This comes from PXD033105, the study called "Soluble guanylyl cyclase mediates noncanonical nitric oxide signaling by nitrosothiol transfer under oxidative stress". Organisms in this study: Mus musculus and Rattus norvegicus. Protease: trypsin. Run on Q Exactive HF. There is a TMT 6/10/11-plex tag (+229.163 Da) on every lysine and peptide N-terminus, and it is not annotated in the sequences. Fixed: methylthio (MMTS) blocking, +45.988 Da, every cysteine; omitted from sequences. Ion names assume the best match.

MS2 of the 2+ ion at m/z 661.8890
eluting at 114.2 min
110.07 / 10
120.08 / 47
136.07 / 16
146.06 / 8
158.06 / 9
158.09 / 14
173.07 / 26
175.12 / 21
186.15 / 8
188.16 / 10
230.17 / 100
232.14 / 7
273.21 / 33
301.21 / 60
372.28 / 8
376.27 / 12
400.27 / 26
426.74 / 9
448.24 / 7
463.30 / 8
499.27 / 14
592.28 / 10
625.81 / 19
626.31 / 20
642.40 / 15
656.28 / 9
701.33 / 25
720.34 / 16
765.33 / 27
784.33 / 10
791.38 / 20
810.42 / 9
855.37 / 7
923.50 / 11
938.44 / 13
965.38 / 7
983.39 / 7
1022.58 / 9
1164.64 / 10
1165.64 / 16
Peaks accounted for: 376.27 (y1), 463.30 (y2), 810.42 (y5), 923.50 (y6), 1022.58 (y7), 301.21 (b1), 400.27 (b2), 642.40 (b4), 273.21 (a1), 372.28 (a2), 230.17 (whole tag)
Peptide: AVIEMSSK - 99%
Modified residues: only the fixed ones
Elemental formula: C52[13C]8H105N11[15N]2O17S
Mass error: -3.5 ppm
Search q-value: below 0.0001
Observed mass: 1321.763 Da